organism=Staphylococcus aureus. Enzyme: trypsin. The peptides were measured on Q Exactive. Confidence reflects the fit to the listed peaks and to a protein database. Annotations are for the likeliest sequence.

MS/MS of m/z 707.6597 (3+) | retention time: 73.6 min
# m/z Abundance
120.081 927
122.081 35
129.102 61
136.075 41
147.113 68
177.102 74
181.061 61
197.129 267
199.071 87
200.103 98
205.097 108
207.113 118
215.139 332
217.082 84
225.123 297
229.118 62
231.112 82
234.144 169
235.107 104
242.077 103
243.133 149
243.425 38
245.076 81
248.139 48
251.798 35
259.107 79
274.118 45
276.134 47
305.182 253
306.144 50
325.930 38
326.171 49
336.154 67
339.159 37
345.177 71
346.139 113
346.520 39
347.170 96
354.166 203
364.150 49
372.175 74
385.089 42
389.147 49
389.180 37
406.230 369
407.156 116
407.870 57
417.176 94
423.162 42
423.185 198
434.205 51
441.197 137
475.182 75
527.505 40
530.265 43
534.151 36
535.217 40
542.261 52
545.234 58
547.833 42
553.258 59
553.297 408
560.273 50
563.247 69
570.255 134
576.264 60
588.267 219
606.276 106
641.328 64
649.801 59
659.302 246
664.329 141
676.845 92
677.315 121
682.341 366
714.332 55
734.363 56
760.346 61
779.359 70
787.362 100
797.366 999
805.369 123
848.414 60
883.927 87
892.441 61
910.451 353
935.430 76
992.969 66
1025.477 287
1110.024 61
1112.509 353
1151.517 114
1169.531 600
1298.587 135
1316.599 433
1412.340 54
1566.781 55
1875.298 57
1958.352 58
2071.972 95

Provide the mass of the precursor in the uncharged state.
2119.957 Da, which is the difference m/z − 1.00728 multiplied by 3.

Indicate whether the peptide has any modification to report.
No modification to report.

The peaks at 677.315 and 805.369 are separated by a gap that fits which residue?
The residue mass of glutamine (Q) is 128.059, which matches the gap of 128.054.

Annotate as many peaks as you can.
{"147.113": "y1", "234.144": "y2", "305.182": "y3", "406.230": "y4", "553.297": "y5", "682.341": "y6", "797.366": "y7", "910.451": "y8", "1025.477": "y9", "1112.509": "y10", "1169.531": "y11", "1316.599": "y12", "243.133": "b2", "372.175": "b3", "606.276": "b5", "677.315": "b6", "805.369": "b7", "129.102": "y1-18", "664.329": "y6-18", "779.359": "y7-18", "892.441": "y8-18", "1151.517": "y11-18", "576.264": "y11-18(2+)", "1298.587": "y12-18", "649.801": "y12-18(2+)", "225.123": "b2-18", "354.166": "b3-18", "441.197": "b4-18", "588.267": "b5-18", "659.302": "b6-18", "787.362": "b7-18", "215.139": "a2", "177.102": "internal-FG-28", "199.071": "internal-ES-18", "200.103": "internal-AQ", "205.097": "internal-FG", "207.113": "internal-SF-28", "217.082": "internal-ES", "229.118": "internal-DL", "235.107": "internal-SF", "245.076": "internal-DE", "248.139": "internal-QF-28", "276.134": "internal-QF", "306.144": "internal-SFA", "346.139": "internal-ESF-18", "347.170": "internal-FAQ", "364.150": "internal-ESF", "407.156": "internal-FGSD", "434.205": "internal-SFAQ", "120.081": "imm. F"}

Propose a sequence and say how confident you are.
ELESFAQFGSDLDEFTASK [99%]

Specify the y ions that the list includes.
y1, y2, y3, y4, y5, y6, y7, y8, y9, y10, y11 and y12.

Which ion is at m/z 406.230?
Ion y4 is the peak at m/z 406.230: the last 4 residues (TASK), charge 1+.